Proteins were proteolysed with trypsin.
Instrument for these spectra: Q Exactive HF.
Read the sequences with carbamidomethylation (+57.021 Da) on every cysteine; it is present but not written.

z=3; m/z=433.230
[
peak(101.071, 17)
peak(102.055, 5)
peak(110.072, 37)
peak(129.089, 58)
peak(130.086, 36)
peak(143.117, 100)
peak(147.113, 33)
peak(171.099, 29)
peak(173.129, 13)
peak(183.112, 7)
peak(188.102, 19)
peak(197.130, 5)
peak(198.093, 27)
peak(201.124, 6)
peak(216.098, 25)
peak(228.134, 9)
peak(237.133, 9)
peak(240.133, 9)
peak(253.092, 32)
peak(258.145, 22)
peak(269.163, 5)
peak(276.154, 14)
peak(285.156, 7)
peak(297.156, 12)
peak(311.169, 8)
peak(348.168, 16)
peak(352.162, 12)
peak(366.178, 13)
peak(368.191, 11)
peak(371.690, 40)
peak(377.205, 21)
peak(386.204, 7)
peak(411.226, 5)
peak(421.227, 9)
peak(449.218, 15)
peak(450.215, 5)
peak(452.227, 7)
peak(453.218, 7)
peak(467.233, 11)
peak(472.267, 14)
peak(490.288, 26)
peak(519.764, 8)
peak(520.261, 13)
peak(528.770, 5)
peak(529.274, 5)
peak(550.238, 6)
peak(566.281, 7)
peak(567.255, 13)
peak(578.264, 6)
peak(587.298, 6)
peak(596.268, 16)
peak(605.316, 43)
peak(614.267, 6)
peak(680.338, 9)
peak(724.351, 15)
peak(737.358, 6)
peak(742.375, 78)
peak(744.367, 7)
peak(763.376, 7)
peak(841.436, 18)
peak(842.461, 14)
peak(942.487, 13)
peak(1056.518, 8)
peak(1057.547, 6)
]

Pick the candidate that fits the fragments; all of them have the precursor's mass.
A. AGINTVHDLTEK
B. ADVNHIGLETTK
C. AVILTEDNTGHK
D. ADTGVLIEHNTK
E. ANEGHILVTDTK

A: AGINTVHDLTEK. A count of matched b and y ions gives 12 for A, 1 for B, 2 for C, 1 for D and 2 for E.

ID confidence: 0.99
Peak annotations:
  742.375 y6
  605.316 y5
  371.690 y6^2+
  110.072 imm(H)
  130.086 y1-NH3
  147.113 y1
  253.092 int HD
  490.288 y4
  216.098 int NT
  258.145 y2-H2O
  377.205 y3
  188.102 int NT-CO
  841.436 y7
  101.071 a2
  724.351 y6-H2O
  276.154 y2
  472.267 y4-H2O
  520.261 y9-NH3^2+
  366.178 int HDL
  942.487 y8
  173.129 int TV-CO
  352.162 int VHD
  228.134 int IN
  421.227 y7^2+
  237.133 y4-NH3^2+
  1056.518 y9
  519.764 y9-H2O^2+
  386.204 int GINT
  285.156 int GIN
  183.112 int TV-H2O
  452.227 int NTVH
  201.124 int TV
  587.298 y5-H2O
  529.274 y9^2+ 13C
  528.770 y9^2+
  102.055 imm(E)